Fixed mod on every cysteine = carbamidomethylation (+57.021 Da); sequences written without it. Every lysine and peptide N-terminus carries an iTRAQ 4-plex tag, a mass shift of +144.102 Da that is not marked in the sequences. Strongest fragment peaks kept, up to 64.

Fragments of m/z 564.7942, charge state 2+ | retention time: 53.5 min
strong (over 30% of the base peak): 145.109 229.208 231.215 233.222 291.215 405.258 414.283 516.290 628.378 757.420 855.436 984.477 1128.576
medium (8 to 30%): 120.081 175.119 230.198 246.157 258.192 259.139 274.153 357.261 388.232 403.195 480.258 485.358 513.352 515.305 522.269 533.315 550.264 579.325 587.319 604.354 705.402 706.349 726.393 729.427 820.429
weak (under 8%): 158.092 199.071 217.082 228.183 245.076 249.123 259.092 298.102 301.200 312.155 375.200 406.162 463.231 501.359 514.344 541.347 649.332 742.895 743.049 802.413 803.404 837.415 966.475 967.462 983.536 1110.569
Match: EEFVGFTR (high, 99%)
PTMs: only the fixed ones | Chemical formula: C49[13C]3H77N12[15N]O15 | Mass error: +0.5 ppm | Intensity explained: 31% | Backbone bonds with an ion: 6 of 7 | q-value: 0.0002 | Protein match: Anthranilate phosphoribosyltransferase (trpD, Q5F7H5) | Protein positions: 332-339 | Measured neutral mass: 1127.574 Da
Assigned peaks:
120.081  imm F
145.109  intact tag
158.092  y1-NH3
175.119  y1
246.157  a1
259.139  y2-NH3
274.153  b1
375.200  a2
403.195  b2
463.231  y4-NH3
480.258  y4
522.269  a3
550.264  b3
579.325  y5
649.332  b4
706.349  b5
726.393  y6
855.436  y7
1128.576  parent
Likely also present: IVGVDEIDTAQNK, 3+, precursor 563.98. Ions: y1 291.215, b2 357.261, y2 405.258, b3 414.283, b4 513.352, y3 533.315, y4 604.354, b5 628.378, y5 705.402, b6 757.420, y6 820.429

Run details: Derived from Neisseria gonorrhoeae. Conditions of this sample: material: cells; medium: GC agar; time: 20 h growth; extract: whole-cell lysate, tryptic peptides; itraq channels: reference strain ATCC 49226 (114) and three cephalosporin-resistant clinical isolates (115, 116, 117). For digestion, trypsin was used. Instrument | Q Exactive.